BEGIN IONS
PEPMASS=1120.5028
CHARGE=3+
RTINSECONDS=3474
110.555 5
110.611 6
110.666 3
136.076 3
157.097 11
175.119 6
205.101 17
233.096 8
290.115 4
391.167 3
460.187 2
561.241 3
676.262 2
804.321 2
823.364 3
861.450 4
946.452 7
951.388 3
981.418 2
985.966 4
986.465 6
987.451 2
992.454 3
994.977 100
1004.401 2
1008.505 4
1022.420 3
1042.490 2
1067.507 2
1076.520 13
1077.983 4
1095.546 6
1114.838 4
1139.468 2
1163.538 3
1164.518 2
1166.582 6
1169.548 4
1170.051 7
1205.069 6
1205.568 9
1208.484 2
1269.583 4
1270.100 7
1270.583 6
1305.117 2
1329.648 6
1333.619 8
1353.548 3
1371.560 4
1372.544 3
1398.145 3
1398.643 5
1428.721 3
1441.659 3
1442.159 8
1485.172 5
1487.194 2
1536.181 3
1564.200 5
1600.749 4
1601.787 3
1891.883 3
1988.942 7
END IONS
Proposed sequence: TMGTSSEGAEAWYPPGHGDVYASFSNSGLLDR (firm)
PTMs: none
Precursor mass error: +0.9 ppm
Cleavages seen: 21 of 31
Fragment assignments:
ion	m/z
y19(2+)	994.977
a2	205.101
y20(2+)	1076.520
y22(2+) isotope	1205.568
y25(2+)	1333.619
b2	233.096
y27(2+) isotope	1442.159
y19	1988.942
y21(2+) isotope	1170.051
y18(2+)	946.452
y1	175.119
y12	1329.648
y11	1166.582
y10	1095.546
y19-NH3(2+)	986.465
y22(2+)	1205.069
y30(2+)	1564.200
y28(2+)	1485.172
y26(2+) isotope	1398.643
y15	1600.749
b3	290.115
parent-NH3(3+)	1114.838
y19-H2O(2+)	985.966
y8	861.450
y23(2+)	1269.583
y9	1008.505
y21(2+)	1169.548
b13	1371.560
y18	1891.883
internal PPGHGD	561.241
y13	1428.721
b10	951.388
b4	391.167
b13-H2O	1353.548
y27(2+)	1441.659
y26(2+)	1398.145
b11	1022.420
imm. Y	136.076
b5-H2O	460.187
b7-H2O	676.262
y24(2+)	1305.117
b9-H2O	804.321
b11-H2O	1004.401
b12	1208.484
y20-H2O(2+)	1067.507

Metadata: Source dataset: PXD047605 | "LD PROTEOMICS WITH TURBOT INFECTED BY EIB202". Source organism: Scophthalmus maximus. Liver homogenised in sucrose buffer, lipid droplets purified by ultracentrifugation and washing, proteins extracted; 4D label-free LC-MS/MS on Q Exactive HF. Experimental condition: material: liver lipid droplets; time: 48 hours post-injection; treatment: PBS injection (control). Proteolysis: trypsin. MS2 spectra: HCD, acquired on Q Exactive HF.